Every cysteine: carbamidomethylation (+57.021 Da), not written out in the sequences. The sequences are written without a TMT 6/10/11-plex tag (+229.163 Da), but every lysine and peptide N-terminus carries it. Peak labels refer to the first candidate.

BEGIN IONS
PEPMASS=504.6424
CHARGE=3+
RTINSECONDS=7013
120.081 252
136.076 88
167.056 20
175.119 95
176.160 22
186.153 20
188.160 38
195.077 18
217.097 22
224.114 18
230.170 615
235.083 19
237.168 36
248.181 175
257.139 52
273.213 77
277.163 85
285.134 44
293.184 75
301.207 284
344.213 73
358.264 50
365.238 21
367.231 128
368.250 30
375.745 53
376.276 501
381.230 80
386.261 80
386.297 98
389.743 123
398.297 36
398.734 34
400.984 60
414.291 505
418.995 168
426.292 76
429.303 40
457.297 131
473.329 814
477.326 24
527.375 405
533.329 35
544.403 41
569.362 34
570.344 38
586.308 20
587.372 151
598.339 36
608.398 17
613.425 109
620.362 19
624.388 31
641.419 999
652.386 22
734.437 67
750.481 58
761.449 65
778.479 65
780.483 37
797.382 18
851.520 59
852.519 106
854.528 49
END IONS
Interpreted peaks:
641.419 b4
473.329 y2
230.170 whole tag
414.291 b2
376.276 y1
527.375 b3
301.207 b1
120.081 imm. F
587.372 y3
389.743 b5 2+
613.425 a4
386.297 a2
381.230 b5-NH3 2+
273.213 a1
734.437 y4
778.479 b5
761.449 b5-NH3
750.481 a5
257.139 internal HF-CO
358.264 y1-H2O
285.134 internal HF
570.344 y3-NH3
237.168 y2 2+
569.362 y3-H2O
624.388 b4-NH3
Putative IDs:
#1 AIINHFNPK - very strong, 99%
Mods: only the fixed ones | Monoisotopic mass: 1510.9026 Da | Intensity explained: 72% | Cleavages seen: 8 of 8 | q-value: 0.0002 | Protein match: Armadillo-like helical domain-containing protein 3 (ARMH3, Q5T2E6)

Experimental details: Sample species: Homo sapiens. Experimental condition: material: lung tissue; clinical group: never-smoker lung adenocarcinoma without EGFR or ALK alteration; extract: tryptic peptides, high-pH reversed-phase fraction, global proteome; fraction: 1. Protease used: trypsin. Fragmentation was carried out by HCD, with Q Exactive as the instrument.